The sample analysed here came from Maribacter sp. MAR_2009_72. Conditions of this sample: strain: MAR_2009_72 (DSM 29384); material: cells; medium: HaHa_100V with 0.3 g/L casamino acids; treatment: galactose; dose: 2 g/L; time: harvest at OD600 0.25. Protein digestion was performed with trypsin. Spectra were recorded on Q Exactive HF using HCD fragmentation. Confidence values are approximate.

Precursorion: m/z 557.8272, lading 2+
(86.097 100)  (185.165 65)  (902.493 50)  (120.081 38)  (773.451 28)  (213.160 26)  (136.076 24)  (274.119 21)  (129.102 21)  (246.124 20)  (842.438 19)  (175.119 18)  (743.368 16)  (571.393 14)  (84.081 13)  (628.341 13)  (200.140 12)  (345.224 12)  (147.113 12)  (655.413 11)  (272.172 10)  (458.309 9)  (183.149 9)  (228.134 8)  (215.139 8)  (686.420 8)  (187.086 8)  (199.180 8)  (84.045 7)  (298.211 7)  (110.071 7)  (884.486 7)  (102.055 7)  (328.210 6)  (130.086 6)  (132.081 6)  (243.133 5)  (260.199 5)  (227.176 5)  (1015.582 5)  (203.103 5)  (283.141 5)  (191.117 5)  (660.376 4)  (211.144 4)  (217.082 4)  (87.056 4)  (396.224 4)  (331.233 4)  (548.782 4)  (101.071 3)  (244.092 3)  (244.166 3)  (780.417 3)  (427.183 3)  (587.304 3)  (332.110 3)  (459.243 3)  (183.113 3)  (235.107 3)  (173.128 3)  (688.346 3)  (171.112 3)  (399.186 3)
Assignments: 175.119: y1 +R, 345.224: y3 +AV, 458.309: y4 +I, 571.393: y5 +L, 686.420: y6 +D, 773.451: y7 +S, 902.493: y8 +E, 1015.582: y9 +L, 213.160: b2 +VL, 884.486: y8-H2O, 185.165: a2, 171.112: int. AV, 199.180: int. LI-CO, 215.139: int. LE-CO, 217.082: int. ES, 227.176: int. LI, 243.133: int. LE, 298.211: int. LIA, 332.110: int. ESD, 84.045: immonium E-H2O, 86.097: immonium L/I, 102.055: immonium E
Proposed peptides:
- VLESDLIAVR, probability 0.99
PTMs: none; Explained intensity: 53%; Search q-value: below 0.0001